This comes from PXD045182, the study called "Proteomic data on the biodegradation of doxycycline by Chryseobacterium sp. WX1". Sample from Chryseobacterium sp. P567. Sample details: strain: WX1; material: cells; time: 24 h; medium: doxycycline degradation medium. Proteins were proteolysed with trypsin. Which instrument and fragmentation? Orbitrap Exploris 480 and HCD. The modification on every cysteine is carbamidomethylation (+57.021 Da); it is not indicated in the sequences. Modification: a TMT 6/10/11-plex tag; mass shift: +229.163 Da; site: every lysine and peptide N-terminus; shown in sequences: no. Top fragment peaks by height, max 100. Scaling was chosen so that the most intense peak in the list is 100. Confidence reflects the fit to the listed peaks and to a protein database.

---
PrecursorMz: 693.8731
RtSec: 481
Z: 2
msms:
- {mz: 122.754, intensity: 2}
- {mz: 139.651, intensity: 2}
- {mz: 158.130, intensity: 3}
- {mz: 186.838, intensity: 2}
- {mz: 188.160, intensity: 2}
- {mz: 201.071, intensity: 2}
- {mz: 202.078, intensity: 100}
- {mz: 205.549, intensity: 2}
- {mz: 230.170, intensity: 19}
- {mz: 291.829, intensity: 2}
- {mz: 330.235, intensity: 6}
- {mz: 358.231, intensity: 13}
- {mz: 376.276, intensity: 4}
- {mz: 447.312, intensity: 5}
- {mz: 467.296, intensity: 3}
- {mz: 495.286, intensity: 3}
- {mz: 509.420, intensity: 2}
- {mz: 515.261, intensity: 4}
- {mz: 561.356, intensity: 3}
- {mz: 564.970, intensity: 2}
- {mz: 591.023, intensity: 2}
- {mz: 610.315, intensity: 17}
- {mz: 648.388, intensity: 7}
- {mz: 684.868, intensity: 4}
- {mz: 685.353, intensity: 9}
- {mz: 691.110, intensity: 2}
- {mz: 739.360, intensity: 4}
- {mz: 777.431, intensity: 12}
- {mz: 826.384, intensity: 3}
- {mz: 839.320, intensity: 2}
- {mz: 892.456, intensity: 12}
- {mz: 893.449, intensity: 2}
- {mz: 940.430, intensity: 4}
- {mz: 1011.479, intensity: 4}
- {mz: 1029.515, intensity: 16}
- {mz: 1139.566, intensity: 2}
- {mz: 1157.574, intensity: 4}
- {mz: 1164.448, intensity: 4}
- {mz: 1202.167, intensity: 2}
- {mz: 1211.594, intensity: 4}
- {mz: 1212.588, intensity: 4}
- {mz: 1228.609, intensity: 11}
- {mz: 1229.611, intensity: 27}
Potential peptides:
  QHDESNAK | 0.99
Chemical formula: C52[13C]8H97N15[15N]2O20; Theoretical neutral mass: 1385.7305 Da; Mass error: +0.8 ppm; Share of listed intensity explained: 45%; Precursor neutral mass: 1385.732 Da; Residues the ladder does not order: none
Assigned peaks:
tag ion: 230.17
a1: 330.24
b1: 358.23
y1: 376.28
y2: 447.31
a2: 467.30
b2: 495.29
y7++: 515.26
y3: 561.36
b3: 610.32
y4: 648.39
precursor-H2O++: 684.87
precursor-NH3++: 685.35
b4: 739.36
y5: 777.43
b5: 826.38
y6: 892.46
b6: 940.43
b7: 1011.48
y7: 1029.52